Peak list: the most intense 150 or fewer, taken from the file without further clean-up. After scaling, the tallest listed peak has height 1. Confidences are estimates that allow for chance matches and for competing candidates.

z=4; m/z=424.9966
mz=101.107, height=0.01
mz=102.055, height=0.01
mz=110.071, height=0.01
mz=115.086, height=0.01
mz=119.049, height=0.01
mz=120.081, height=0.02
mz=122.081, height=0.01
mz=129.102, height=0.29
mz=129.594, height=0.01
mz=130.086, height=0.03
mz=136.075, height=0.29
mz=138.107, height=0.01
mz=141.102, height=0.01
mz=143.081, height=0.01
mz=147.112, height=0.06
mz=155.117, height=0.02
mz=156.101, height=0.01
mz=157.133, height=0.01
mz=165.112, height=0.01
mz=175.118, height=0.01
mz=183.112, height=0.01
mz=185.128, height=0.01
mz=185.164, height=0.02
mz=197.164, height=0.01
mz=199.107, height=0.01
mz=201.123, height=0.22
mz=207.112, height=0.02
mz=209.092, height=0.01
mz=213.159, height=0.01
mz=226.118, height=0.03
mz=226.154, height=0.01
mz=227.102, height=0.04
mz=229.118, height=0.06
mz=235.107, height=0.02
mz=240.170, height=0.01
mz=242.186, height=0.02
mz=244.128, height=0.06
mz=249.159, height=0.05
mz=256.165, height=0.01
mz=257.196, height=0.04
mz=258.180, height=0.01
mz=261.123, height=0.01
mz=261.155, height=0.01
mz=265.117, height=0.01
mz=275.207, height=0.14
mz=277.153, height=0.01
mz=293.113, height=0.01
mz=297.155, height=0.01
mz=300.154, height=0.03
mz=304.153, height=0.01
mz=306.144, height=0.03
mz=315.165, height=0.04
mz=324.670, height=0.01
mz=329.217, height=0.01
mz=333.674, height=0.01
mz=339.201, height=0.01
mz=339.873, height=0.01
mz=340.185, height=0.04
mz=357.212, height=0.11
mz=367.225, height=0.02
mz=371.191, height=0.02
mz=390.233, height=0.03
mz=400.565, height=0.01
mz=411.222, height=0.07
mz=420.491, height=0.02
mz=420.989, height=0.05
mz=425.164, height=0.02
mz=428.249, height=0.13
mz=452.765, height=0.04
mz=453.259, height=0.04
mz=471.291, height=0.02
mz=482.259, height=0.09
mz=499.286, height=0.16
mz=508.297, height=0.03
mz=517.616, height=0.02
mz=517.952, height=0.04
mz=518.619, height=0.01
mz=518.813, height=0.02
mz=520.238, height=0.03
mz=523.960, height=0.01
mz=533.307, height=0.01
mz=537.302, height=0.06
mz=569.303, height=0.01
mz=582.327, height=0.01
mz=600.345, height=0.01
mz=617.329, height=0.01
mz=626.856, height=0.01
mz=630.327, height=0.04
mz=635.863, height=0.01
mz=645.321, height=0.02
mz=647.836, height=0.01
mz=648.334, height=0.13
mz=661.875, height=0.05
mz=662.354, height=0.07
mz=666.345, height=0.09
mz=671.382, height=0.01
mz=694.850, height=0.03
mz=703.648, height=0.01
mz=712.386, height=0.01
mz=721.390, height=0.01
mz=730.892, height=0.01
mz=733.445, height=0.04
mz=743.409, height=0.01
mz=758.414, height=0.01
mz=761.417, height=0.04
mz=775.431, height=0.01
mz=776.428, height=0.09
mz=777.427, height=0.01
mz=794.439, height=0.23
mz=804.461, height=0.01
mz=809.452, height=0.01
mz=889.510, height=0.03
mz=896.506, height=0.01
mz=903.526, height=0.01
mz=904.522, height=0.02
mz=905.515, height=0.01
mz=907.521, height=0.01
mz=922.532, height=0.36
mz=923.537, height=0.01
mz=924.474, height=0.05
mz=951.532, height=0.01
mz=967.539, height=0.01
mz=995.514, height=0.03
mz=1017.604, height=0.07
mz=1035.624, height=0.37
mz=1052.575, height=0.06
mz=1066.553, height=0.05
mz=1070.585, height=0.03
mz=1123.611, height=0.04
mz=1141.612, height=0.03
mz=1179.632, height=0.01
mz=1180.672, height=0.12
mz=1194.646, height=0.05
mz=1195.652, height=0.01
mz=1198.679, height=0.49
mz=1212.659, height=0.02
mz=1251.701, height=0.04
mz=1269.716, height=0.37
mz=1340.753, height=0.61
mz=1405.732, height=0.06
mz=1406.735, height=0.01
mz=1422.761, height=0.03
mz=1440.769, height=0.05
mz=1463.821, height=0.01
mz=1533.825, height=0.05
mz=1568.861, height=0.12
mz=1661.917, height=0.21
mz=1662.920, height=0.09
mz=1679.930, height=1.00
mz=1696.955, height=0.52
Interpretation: KDIAAYIKKEFDKK
Estimated probability: 99%
Modified residues: none
Share of listed intensity explained: 72%
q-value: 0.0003
From protein: Dynein light chain 2, cytoplasmic (DYNLL2, Q3MHR3)
Location: 36-49
Taxon: Bos taurus
Assigned peaks: a1 at 101.11; imm E at 102.06; internal AA-CO at 115.09; imm F at 120.08; y1-H2O at 129.10; y2-NH3^2 at 129.59; y1-NH3 at 130.09; imm Y at 136.08; y2^2 at 138.11; internal AA at 143.08; y1 at 147.11; internal IA-CO at 157.13; internal IA at 185.13; internal DI-CO at 201.12; internal AY-CO at 207.11; b2-H2O at 226.12; b2-NH3 at 227.10; internal DI at 229.12; internal AY at 235.11; internal IK at 242.19; b2 at 244.13; internal YI-CO at 249.16; internal IAA at 256.17; y2-H2O at 257.20; y2-NH3 at 258.18; y2 at 275.21; internal YI at 277.15; internal DIA at 300.15; internal AAY at 306.14; y5-H2O^2 at 324.67; a3 at 329.22; y5^2 at 333.67; b3-H2O at 339.20; b3-NH3 at 340.19; b3 at 357.21; internal DIAA at 371.19; y3 at 390.23; b4-NH3 at 411.22; precursor-H2O^4 at 420.49; b4 at 428.25; y7-H2O^2 at 452.77; y7-NH3^2 at 453.26; a5 at 471.29; b5-NH3 at 482.26; b5 at 499.29; internal KEFD at 520.24; internal KKEF at 533.31; y4 at 537.30; b6-NH3 at 645.32; y5-H2O at 648.33; y11-H2O^2 at 661.88; b6 at 662.35; y5 at 666.35; b7 at 775.43; y6-H2O at 776.43; y6-H2O isotope at 777.43; y6 at 794.44; b8 at 903.53; y7-H2O at 904.52; y7-NH3 at 905.52; y7 at 922.53; y7 isotope at 923.54; y8-H2O at 1017.60; y8 at 1035.62; y9-H2O at 1180.67; y9 at 1198.68; y10-H2O at 1251.70; y10 at 1269.72; y11 at 1340.75; b12-NH3 at 1405.73; b12-NH3 isotope at 1406.74; b12 at 1422.76; b13-NH3 at 1533.83; y13 at 1568.86; precursor at 1696.96

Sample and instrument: In terms of species, the sample is from Bos taurus. Cell lysis, BoLA-I depletion then BoLA-DR immunoaffinity capture (ILA-21), acid elution, RP-HPLC fractionation with odd/even pooling; nanoLC-MS/MS on PepMap C18, HCD top20 on Orbitrap Fusion Lumos or Q Exactive HF-X. The analysis was done without digesting the sample with a protease.